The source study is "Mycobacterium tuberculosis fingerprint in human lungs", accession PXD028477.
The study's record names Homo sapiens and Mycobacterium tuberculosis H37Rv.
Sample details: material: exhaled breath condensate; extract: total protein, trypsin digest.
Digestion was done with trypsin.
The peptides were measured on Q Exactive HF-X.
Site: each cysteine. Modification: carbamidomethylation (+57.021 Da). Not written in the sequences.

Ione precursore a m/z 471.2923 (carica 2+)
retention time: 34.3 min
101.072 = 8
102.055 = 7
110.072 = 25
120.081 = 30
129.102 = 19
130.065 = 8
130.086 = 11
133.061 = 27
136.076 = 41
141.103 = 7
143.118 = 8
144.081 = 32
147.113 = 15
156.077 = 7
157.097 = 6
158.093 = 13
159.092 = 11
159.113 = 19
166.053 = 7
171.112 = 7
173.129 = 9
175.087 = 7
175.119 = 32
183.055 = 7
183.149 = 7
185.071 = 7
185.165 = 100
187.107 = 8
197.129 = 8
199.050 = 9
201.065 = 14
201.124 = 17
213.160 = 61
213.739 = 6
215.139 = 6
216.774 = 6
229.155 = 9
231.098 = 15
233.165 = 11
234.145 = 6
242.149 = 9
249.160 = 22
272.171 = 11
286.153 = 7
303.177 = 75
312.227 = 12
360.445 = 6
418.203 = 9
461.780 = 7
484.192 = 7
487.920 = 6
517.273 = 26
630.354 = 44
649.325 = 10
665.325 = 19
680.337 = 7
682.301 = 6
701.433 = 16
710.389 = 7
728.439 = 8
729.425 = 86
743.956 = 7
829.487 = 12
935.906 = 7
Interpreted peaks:
175.119,y1 +R
303.177,y2 +Q
418.203,y3 +D
517.273,y4 +V
630.354,y5 +L
729.425,y6 +V
213.160,b2 +LV
312.227,b3 +V
158.093,y1-NH3
286.153,y2-NH3
185.165,a2
101.072,immonium Q
Plausible peptides:
1) LVVLVDQR: 99%
Modifications: none; Chemical formula: C42H76N12O12; Theoretical neutral mass: 940.5706 Da; Protein: Uncharacterized NTE family protein Rv2565 (Rv2565, P9WIY7); Location: 243-250; Organism: Mycobacterium tuberculosis; Neutral mass: 940.570 Da; Order taken from the database: L1-V2